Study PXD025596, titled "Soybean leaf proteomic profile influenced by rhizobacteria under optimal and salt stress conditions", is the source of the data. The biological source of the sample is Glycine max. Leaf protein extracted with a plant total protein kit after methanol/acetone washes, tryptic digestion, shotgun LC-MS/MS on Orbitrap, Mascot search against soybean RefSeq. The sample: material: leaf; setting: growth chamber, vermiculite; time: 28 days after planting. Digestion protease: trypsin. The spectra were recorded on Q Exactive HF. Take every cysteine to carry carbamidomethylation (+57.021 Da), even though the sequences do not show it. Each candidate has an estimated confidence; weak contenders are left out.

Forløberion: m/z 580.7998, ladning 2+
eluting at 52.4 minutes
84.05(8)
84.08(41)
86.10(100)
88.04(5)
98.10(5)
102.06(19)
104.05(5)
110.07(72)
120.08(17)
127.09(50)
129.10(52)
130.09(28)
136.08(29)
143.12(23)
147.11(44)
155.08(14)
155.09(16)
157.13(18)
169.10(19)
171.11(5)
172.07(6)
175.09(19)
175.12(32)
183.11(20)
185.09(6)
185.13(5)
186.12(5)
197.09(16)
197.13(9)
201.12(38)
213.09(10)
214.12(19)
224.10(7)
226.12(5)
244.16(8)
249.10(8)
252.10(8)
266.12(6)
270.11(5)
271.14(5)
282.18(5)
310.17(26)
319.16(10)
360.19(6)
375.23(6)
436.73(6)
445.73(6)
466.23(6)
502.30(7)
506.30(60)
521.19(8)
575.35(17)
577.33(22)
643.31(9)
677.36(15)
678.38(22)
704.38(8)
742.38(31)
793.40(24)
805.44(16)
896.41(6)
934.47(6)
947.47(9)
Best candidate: VNGPDTAPVYK (very strong)
PTMs: none | Intensity explained: 38% | Neutral mass: 1159.585 Da
Peaks accounted for: y1 at 147.11, y2 at 310.17, y4 at 506.30, y5 at 577.33, y6 at 678.38, y7 at 793.40, y8^2 at 445.73, y9 at 947.47, b2 at 214.12, b3 at 271.14, y1-H2O at 129.10, y1-NH3 at 130.09, y8-H2O^2 at 436.73, b2-NH3 at 197.09, a2 at 186.12, internal-GPD at 270.11, internal-PVY at 360.19, Imm-K-NH3 at 84.08, Imm-D at 88.04, Imm-Y at 136.08